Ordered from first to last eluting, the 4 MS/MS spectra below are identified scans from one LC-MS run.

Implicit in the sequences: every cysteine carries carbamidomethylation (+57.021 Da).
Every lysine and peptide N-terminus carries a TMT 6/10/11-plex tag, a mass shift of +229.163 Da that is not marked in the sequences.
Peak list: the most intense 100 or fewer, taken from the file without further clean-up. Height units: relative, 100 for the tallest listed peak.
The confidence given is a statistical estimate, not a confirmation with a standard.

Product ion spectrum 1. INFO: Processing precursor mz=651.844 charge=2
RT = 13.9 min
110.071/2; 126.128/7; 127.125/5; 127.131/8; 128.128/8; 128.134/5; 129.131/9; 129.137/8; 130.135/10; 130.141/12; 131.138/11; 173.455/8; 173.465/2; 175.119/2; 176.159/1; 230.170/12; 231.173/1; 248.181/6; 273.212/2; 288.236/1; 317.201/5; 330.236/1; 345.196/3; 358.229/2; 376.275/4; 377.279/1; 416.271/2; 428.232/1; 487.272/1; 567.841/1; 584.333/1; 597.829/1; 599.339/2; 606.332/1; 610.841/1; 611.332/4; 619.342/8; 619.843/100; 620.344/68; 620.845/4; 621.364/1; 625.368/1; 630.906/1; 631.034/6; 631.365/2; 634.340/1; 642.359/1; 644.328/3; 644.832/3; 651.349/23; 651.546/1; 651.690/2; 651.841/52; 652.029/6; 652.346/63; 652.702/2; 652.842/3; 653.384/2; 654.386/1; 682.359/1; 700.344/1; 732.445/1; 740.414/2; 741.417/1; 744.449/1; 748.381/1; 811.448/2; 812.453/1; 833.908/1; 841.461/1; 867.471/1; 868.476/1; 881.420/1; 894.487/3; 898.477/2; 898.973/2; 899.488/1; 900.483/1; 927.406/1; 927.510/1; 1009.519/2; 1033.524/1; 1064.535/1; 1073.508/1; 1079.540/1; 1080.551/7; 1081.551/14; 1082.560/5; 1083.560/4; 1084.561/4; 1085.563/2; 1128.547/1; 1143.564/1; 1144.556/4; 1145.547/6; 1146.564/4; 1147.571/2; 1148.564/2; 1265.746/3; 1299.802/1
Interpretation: DM[Oxidation]ASNYK [90%]
Marked peaks: 376.275 (y1+ +K), 740.414 (y4+ +SNY), 811.448 (y5+ +A), 345.196 (b1+ +D), 927.406 (b6+), 894.487 (y6-CH4SO+), 428.232 (b2-CH4SO+), 700.344 (b5-CH4SO+), 317.201 (a1+), 619.843 (parent-CH4SO++), 651.841 (parent++), 230.170 (tag ion), 126.128 (tag reporter), 127.125 (tag reporter), 127.131 (tag reporter), 128.128 (tag reporter), 128.134 (tag reporter), 129.131 (tag reporter), 129.137 (tag reporter), 130.135 (tag reporter), 130.141 (tag reporter), 131.138 (tag reporter), 231.173 (tag ion isotope), 377.279 (y1+ isotope), 620.344 (parent-CH4SO++ isotope), 620.845 (parent-CH4SO++ 2nd isotope), 652.346 (parent++ isotope), 652.842 (parent++ 2nd isotope), 741.417 (y4+ isotope), 812.453 (y5+ isotope)

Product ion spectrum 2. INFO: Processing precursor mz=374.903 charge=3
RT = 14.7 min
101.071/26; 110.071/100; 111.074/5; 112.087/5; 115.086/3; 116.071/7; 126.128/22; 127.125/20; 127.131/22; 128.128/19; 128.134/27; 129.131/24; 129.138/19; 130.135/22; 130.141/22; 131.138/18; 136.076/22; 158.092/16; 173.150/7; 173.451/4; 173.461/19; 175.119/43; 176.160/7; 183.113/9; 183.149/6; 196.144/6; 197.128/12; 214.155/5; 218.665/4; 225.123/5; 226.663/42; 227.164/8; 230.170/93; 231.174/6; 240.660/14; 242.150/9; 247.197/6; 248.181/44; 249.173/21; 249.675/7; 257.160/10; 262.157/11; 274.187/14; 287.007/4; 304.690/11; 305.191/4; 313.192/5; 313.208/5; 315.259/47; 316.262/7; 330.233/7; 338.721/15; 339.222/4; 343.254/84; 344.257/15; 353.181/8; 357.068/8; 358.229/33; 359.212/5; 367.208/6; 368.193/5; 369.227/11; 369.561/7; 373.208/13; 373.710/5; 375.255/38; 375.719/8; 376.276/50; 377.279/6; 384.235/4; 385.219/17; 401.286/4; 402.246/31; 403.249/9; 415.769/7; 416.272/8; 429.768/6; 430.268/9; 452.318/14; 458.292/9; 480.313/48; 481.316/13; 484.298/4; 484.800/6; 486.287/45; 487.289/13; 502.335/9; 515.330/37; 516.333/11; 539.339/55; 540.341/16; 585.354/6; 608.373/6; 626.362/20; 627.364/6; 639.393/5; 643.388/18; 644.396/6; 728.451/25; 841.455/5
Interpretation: IHQLQVR [99%]
Marked peaks: 175.119 (y1+ +R), 274.187 (y2+ +V), 402.246 (y3+ +Q), 515.330 (y4+ +L), 643.388 (y5+ +Q), 343.254 (b1+ +I), 480.313 (b2+ +H), 240.660 (b2++), 608.373 (b3+ +Q), 304.690 (b3++), 158.092 (y1-NH3+), 257.160 (y2-NH3+), 384.235 (y3-H2O+), 385.219 (y3-NH3+), 626.362 (y5-NH3+), 315.259 (a1+), 452.318 (a2+), 369.227 (parent-NH3+++), 214.155 (int. QL-CO), 242.150 (int. QL), 101.071 (immonium Q), 110.071 (immonium H), 112.087 (immonium R-NH3), 230.170 (tag ion), 126.128 (tag reporter), 127.125 (tag reporter), 127.131 (tag reporter), 128.128 (tag reporter), 128.134 (tag reporter), 129.131 (tag reporter), 129.138 (tag reporter), 130.135 (tag reporter), 130.141 (tag reporter), 131.138 (tag reporter), 111.074 (immonium H isotope), 231.174 (tag ion isotope), 305.191 (b3++ isotope), 316.262 (a1+ isotope), 344.257 (b1+ isotope), 369.561 (parent-NH3+++ isotope), 403.249 (y3+ isotope), 481.316 (b2+ isotope), 516.333 (y4+ isotope), 627.364 (y5-NH3+ isotope), 644.396 (y5+ isotope)

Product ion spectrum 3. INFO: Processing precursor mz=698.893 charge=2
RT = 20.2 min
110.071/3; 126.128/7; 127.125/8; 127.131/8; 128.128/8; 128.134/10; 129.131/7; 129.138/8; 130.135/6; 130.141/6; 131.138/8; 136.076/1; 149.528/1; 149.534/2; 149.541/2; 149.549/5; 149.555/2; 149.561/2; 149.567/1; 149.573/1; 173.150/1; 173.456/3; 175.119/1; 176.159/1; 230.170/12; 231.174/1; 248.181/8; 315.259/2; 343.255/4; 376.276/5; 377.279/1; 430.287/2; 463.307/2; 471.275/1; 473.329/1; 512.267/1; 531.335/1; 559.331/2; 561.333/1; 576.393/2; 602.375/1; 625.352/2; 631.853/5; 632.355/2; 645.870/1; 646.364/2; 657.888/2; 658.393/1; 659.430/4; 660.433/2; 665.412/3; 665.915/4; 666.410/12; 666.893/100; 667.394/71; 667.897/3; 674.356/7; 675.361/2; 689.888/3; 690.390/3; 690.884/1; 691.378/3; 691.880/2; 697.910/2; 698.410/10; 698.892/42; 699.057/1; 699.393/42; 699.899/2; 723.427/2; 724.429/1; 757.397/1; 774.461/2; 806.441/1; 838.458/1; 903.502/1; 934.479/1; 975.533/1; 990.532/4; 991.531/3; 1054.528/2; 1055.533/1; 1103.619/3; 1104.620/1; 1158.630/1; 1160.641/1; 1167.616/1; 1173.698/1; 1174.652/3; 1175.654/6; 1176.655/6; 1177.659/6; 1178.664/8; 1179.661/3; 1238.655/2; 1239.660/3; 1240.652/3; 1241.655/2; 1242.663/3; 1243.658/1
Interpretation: LSEDM[Oxidation]LSK [90%]
Marked peaks: 376.276 (y1+ +K), 463.307 (y2+ +S), 576.393 (y3+ +L), 723.427 (y4+ +M[Oxidation]), 838.458 (y5+ +D), 1054.528 (y7+ +SE), 343.255 (b1+ +L), 430.287 (b2+ +S), 559.331 (b3+ +E), 674.356 (b4+ +D), 934.479 (b6+ +M[Oxidation]L), 659.430 (y4-CH4SO+), 774.461 (y5-CH4SO+), 903.502 (y6-CH4SO+), 990.532 (y7-CH4SO+), 757.397 (b5-CH4SO+), 315.259 (a1+), 531.335 (a3+), 646.364 (a4+), 666.893 (parent-CH4SO++), 689.888 (parent-H2O++), 698.892 (parent++), 230.170 (tag ion), 126.128 (tag reporter), 127.125 (tag reporter), 127.131 (tag reporter), 128.128 (tag reporter), 128.134 (tag reporter), 129.131 (tag reporter), 129.138 (tag reporter), 130.135 (tag reporter), 130.141 (tag reporter), 131.138 (tag reporter), 231.174 (tag ion isotope), 377.279 (y1+ isotope), 660.433 (y4-CH4SO+ isotope), 667.394 (parent-CH4SO++ isotope), 667.897 (parent-CH4SO++ 2nd isotope), 675.361 (b4+ isotope), 690.390 (parent-H2O++ isotope), 699.393 (parent++ isotope), 699.899 (parent++ 2nd isotope), 724.429 (y4+ isotope), 991.531 (y7-CH4SO+ isotope), 1055.533 (y7+ isotope)

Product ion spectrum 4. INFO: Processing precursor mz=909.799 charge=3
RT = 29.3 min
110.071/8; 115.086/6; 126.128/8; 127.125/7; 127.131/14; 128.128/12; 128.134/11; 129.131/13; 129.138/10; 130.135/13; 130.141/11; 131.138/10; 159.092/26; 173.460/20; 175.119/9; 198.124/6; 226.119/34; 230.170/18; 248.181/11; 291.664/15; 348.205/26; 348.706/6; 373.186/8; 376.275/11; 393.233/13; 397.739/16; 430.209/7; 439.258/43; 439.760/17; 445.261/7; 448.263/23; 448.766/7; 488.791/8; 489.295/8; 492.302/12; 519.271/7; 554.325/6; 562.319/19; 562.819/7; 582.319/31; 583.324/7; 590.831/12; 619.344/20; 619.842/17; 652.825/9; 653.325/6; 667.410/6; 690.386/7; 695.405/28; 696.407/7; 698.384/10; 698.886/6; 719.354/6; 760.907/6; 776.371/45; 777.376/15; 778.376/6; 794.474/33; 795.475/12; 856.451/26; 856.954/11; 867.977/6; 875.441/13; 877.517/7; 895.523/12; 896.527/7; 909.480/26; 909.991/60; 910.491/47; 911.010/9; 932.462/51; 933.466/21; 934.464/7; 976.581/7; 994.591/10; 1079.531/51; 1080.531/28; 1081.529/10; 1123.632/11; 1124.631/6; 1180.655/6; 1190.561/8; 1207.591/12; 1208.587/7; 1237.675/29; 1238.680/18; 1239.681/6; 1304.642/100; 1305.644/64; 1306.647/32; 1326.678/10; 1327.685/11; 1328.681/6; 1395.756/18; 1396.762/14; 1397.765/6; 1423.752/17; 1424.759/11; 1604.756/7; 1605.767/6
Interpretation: TNHLVTVEGGWPQFGVGAEICAR [99%]
Marked peaks: 175.119 (y1+ +R), 519.271 (y4+ +ICA), 719.354 (y6+ +AE), 776.371 (y7+ +G), 875.441 (y8+ +V), 932.462 (y9+ +G), 1079.531 (y10+ +F), 1207.591 (y11+ +Q), 1304.642 (y12+ +P), 652.825 (y12++), 1604.756 (y15+ +GGW), 445.261 (b2+ +TN), 582.319 (b3+ +H), 291.664 (b3++), 695.405 (b4+ +L), 348.205 (b4++), 794.474 (b5+ +V), 397.739 (b5++), 895.523 (b6+ +T), 448.263 (b6++), 994.591 (b7+ +V), 1123.632 (b8+ +E), 562.319 (b8++), 1180.655 (b9+ +G), 590.831 (b9++), 1237.675 (b10+ +G), 619.344 (b10++), 1423.752 (b11+ +W), 760.907 (b12++ +P), 1190.561 (y11-NH3+), 877.517 (b6-H2O+), 439.258 (b6-H2O++), 976.581 (b7-H2O+), 488.791 (b7-H2O++), 554.325 (a3+), 667.410 (a4+), 1395.756 (a11+), 198.124 (int. PQ-CO), 226.119 (int. PQ), 373.186 (int. PQF), 430.209 (int. PQFG), 110.071 (immonium H), 159.092 (immonium W), 230.170 (tag ion), 126.128 (tag reporter), 127.125 (tag reporter), 127.131 (tag reporter), 128.128 (tag reporter), 128.134 (tag reporter), 129.131 (tag reporter), 129.138 (tag reporter), 130.135 (tag reporter), 130.141 (tag reporter), 131.138 (tag reporter), 348.706 (b4++ isotope), 439.760 (b6-H2O++ isotope), 448.766 (b6++ isotope), 489.295 (b7-H2O++ isotope), 562.819 (b8++ isotope), 583.324 (b3+ isotope), 619.842 (b10++ isotope), 653.325 (y12++ isotope), 696.407 (b4+ isotope), 777.376 (y7+ isotope), 778.376 (y7+ 2nd isotope), 795.475 (b5+ isotope), 896.527 (b6+ isotope), 933.466 (y9+ isotope), 934.464 (y9+ 2nd isotope), 1080.531 (y10+ isotope), 1081.529 (y10+ 2nd isotope), 1124.631 (b8+ isotope), 1208.587 (y11+ isotope), 1238.680 (b10+ isotope), 1239.681 (b10+ 2nd isotope), 1305.644 (y12+ isotope), 1306.647 (y12+ 2nd isotope), 1396.762 (a11+ isotope), 1397.765 (a11+ 2nd isotope), 1424.759 (b11+ isotope), 1605.767 (y15+ isotope)

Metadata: The material is from Homo sapiens. Conditions of this sample: material: sperm from semen; clinical group: normal. enzyme=trypsin. Instrument and fragmentation method: Orbitrap Fusion, HCD.